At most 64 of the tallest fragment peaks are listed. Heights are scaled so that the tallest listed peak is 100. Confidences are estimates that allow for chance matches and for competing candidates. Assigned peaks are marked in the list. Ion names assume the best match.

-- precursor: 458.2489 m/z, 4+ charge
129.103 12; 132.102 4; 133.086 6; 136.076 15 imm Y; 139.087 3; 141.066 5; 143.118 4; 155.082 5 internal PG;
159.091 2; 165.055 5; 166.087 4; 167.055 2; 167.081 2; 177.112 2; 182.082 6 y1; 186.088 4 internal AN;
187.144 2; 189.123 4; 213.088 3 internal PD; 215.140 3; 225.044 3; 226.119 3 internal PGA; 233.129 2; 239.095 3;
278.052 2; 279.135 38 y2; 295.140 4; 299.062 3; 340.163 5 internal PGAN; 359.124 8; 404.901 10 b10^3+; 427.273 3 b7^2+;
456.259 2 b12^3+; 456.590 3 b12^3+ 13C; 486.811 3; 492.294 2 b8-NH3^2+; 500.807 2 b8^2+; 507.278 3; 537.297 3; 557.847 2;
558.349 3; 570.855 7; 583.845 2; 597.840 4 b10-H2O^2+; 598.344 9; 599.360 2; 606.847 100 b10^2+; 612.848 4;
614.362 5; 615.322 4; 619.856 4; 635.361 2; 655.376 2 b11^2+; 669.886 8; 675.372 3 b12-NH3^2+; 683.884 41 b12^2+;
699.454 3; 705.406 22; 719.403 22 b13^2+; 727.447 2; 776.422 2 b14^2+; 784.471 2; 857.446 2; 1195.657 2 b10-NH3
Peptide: AKRIEVRFPDPGANPY
Certainty: 98%
Mods: none | Chemical formula: C83H128N24O23 | Calculated monoisotopic mass: 1828.9584 Da | Intensity explained: 61% | Bond coverage: 8 of 15 | Precursor neutral mass: 1828.966 Da | Residues whose order the peaks leave open: A1-R7, P9-D10

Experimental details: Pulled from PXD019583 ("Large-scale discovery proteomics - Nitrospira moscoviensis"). Source species: Nitrospira moscoviensis. Sample details: strain: M-1; genome: NZ_CP011801.1; material: cells; medium: NOB mineral salts medium with nitrite; setting: membrane bioreactor, steady state; extract: membrane protein fraction (DDM solubilised). Enzyme used for proteolysis: chymotrypsin. Tandem mass spectra were obtained on Q Exactive.